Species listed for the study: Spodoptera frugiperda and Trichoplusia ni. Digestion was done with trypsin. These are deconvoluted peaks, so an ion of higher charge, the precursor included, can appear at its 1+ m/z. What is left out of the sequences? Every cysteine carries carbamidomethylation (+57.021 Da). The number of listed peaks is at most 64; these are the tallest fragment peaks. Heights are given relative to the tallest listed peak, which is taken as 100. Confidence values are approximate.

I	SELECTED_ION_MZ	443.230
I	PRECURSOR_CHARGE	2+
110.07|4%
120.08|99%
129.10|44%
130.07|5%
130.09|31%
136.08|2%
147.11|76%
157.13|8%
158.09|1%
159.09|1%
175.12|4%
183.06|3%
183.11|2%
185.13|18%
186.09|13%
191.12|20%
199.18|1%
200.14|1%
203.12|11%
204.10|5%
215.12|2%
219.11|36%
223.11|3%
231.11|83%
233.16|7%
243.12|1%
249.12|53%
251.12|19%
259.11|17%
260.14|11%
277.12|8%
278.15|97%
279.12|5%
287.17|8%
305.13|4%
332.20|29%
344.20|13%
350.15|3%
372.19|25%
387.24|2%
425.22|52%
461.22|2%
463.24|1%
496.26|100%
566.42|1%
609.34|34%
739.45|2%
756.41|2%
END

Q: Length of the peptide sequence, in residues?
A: Number of residues: 7.

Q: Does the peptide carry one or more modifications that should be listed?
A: No modifications to list.

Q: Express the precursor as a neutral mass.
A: Multiplying (m/z − 1.00728) by 2 gives a neutral mass of 884.445 Da.

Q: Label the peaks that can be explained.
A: {"147.11": "y1", "278.15": "y2", "425.22": "y3", "496.26": "y4", "609.34": "y5", "756.41": "y6", "277.12": "b2", "129.10": "y1-H2O", "130.09": "y1-NH3", "260.14": "y2-H2O", "259.11": "b2-H2O", "372.19": "b3-H2O", "249.12": "a2", "157.13": "internal IA-CO", "185.13": "internal IA", "191.12": "internal AF-CO", "219.11": "internal AF", "251.12": "internal FM-CO", "279.12": "internal FM", "332.20": "internal FIA", "350.15": "internal AFM", "463.24": "internal IAFM", "120.08": "immonium F"}

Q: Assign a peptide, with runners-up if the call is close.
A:
#1 EFIAFMK [near certain]

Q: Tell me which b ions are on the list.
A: b2.

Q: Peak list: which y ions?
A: y1, y2, y3, y4, y5 and y6.

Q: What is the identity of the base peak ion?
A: At m/z 496.26 the ion is y4, which denotes the last 4 residues (AFMK), charge 1+.

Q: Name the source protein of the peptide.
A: NPC intracellular cholesterol transporter 1 isoform X1 (LOC118272229, A0A9R0DMH8, Spodoptera frugiperda), residues 615 to 621 (shared; other genes: 1).